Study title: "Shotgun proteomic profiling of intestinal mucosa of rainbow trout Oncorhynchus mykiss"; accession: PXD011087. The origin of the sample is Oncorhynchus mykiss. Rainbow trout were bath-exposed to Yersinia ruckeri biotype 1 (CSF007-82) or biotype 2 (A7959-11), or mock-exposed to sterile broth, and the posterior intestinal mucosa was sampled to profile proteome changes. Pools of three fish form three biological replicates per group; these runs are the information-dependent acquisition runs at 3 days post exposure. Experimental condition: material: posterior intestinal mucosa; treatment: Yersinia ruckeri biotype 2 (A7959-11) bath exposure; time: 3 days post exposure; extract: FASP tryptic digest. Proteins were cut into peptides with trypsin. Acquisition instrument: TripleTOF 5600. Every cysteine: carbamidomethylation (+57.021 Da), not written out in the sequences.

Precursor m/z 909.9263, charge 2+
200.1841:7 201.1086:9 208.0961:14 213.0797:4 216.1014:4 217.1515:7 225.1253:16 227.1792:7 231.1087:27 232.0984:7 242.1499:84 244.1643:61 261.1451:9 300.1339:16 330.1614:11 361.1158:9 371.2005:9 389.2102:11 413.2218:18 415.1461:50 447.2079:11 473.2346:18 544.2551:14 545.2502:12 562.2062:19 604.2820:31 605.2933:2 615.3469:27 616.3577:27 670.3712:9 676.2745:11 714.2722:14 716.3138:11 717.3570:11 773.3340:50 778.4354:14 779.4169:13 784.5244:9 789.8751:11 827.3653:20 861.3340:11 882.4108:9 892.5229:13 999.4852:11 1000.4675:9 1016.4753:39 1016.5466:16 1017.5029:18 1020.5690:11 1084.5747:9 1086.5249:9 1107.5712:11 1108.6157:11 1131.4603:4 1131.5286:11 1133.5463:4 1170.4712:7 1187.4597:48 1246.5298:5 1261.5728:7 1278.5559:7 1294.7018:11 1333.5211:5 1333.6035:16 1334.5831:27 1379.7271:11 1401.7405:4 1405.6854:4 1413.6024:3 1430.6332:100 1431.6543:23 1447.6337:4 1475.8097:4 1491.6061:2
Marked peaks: y2 +PK 244.16; y4 +ND 473.23; y5 +M 604.28; y6 +L 717.36; y9 +PMA 1016.48; y10 +D 1131.53; y11 +D 1246.53; y13 +PS 1430.63; b2 +LQ 242.15; y13-NH3 1413.60; b2-NH3 225.13; b3-H2O 371.20; b8-H2O 882.41; int MND 361.12; int PMAL 413.22; int PSDD 415.15; int MALM 447.21
Match: LQFPSDDPMALMNDPK (confidence 99%)
Chemical formula: C79H123N19O26S2
Precursor mass error: +2.9 ppm
Intensity explained: 40%
Backbone bonds with an ion: 9 of 15
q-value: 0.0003
Measured neutral mass: 1817.838 Da
Stretches of unproven order: L1-Q2, P4-S5, P8-A10, N13-D14, P15-K16